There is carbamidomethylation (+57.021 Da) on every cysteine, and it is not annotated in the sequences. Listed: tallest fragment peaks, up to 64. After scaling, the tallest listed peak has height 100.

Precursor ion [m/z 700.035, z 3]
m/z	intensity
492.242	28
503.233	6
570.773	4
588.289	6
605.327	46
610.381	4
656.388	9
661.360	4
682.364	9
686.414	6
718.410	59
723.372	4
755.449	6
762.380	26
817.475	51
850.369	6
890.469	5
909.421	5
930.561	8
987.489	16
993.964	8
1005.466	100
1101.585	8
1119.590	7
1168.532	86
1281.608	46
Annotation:
| m/z | ion |
|---|---|
| 492.242 | y4 |
| 605.327 | y5 +I |
| 718.410 | y6 +L |
| 817.475 | y7 +V |
| 930.561 | y8 +L |
| 762.380 | b6 |
| 1005.466 | b9 +AGD |
| 503.233 | b9(2+) |
| 1168.532 | b10 +Y |
| 1281.608 | b11 +L |
Call: VRDIYDAGDYLVLITTDR 90%
Elemental formula: C93H148N24O31
Monoisotopic mass: 2097.0742 Da
Explained intensity: 81%
Measured neutral mass: 2097.083 Da
Order taken from the database: V1-D6, A7-D9, T15-R18

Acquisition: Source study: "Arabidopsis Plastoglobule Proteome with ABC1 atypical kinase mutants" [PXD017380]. The biological source of the sample is Arabidopsis thaliana. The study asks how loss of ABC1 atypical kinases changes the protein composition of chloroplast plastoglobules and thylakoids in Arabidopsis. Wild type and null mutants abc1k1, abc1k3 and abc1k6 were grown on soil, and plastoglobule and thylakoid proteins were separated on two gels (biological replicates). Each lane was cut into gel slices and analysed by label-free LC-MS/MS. Conditions of this sample: strain: Col-0; time: 2.5 weeks growth; medium: soil, 16 hour photoperiod. The peptides come from proteins digested with trypsin. The instrument was Q Exactive.